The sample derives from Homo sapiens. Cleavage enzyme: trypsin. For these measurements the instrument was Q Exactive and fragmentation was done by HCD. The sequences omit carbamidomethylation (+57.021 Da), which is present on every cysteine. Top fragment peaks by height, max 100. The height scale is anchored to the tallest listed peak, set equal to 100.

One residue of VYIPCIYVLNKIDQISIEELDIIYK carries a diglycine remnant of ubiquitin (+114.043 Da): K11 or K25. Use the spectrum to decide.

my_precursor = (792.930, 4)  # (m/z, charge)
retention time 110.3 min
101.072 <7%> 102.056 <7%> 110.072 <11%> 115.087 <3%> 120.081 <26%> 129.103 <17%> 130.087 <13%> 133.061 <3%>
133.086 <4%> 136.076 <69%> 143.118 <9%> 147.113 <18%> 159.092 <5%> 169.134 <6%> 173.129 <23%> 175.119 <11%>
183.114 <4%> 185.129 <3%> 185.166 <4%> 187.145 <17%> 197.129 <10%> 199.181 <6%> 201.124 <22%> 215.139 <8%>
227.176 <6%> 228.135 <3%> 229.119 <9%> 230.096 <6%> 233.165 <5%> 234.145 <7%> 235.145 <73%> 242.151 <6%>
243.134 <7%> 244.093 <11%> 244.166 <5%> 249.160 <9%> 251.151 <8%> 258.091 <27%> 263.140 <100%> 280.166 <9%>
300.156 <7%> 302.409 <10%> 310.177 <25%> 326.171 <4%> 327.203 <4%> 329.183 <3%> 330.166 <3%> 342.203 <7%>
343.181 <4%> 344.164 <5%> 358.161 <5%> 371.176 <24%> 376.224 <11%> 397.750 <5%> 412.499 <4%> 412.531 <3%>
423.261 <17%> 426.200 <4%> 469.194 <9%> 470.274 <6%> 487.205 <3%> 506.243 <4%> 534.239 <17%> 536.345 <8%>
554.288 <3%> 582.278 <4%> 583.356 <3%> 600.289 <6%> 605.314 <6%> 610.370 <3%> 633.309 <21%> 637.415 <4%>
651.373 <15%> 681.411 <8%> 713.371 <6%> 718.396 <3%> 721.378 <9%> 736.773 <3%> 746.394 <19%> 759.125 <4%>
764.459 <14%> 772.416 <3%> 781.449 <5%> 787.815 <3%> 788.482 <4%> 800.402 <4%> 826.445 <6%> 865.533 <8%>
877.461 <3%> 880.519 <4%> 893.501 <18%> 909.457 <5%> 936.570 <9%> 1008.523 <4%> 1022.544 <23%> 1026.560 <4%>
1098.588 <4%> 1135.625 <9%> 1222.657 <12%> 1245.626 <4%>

Modification at K11 explains y1 at 147.113, y2 at 310.177 and y8 at 1022.544; modification at K25 does not. It sits on K11: VYIPCIYVLNK(gg)IDQISIEELDIIYK.

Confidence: 0.99
Peak identities: 101.07 = immonium Q, 102.06 = immonium E, 129.10 = y1-18, 130.09 = y1-17, 136.08 = immonium Y, 147.11 = y1, 173.13 = internal IS-28, 183.11 = internal IS-18, 199.18 = internal II-28, 201.12 = internal IS, 215.14 = internal IE-28, 227.18 = internal II, 228.14 = internal LN, 229.12 = internal ID, 230.10 = internal PC-28, 235.15 = a2, 242.15 = internal QI, 243.13 = internal IE, 244.09 = internal DQ, 258.09 = internal PC, 263.14 = b2, 310.18 = y2, 327.20 = internal VLN, 329.18 = internal QIS, 330.17 = internal SIE, 342.20 = internal LDI, 358.16 = internal ELD, 371.18 = internal IPC, 376.22 = b3, 423.26 = y3, 470.27 = internal LNK(gg), 487.21 = internal EELD, 534.24 = internal YIPC, 536.35 = y4, 583.36 = internal LNK(gg)I, 605.31 = a5, 633.31 = b5, 651.37 = y5, 718.40 = a6, 746.39 = b6, 764.46 = y6, 893.50 = y7, 909.46 = b7, 1008.52 = b8, 1022.54 = y8, 1135.63 = y9, 1222.66 = y10
Probable co-eluting peptide: HLLVFALAAPVM(ox)SMVTYLGLSK [z=3] - 234.15 = y2, 251.15 = b2, 610.37 = b5, 681.41 = b6, 781.45 = y7, 865.53 = b8, 880.52 = y8, 936.57 = b9, 1098.59 = y10, 1245.63 = y11